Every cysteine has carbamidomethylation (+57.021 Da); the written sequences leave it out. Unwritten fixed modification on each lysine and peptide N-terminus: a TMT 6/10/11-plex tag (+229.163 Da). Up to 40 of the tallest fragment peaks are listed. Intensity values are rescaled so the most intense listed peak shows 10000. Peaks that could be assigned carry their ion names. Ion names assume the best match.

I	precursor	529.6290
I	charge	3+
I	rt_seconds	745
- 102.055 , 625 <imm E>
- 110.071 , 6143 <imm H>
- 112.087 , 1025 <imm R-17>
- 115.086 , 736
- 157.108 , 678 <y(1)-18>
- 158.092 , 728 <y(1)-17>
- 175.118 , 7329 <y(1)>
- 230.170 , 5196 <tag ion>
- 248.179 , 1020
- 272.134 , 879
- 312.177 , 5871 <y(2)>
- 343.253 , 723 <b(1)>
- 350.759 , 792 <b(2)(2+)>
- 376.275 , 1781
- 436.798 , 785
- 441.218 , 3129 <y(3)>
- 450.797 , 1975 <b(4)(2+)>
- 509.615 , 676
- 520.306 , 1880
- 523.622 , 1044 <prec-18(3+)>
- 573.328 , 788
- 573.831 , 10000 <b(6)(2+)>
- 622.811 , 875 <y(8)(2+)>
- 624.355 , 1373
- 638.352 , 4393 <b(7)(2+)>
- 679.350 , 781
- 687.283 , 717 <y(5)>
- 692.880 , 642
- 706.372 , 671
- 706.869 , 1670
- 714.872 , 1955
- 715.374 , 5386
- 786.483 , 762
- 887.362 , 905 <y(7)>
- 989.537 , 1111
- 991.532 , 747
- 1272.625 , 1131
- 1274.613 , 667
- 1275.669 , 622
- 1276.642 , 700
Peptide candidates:
* LKAEMDEHR (0.99)
PTMs: only the fixed ones
Molecular formula: C62[13C]8H117N17[15N]2O20S
Mass error: -0.0 ppm
Explained intensity: 66%
Cleavages seen: 6 of 8
Measured neutral mass: 1585.865 Da

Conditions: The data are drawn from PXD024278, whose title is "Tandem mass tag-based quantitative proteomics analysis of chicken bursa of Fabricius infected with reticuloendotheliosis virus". Taxonomy: Gallus gallus. Experimental condition: strain: specific-pathogen-free chicken; material: bursa of Fabricius; fraction: 8. Enzymatic digestion was performed using trypsin. Data were collected with HCD fragmentation on Q Exactive Plus.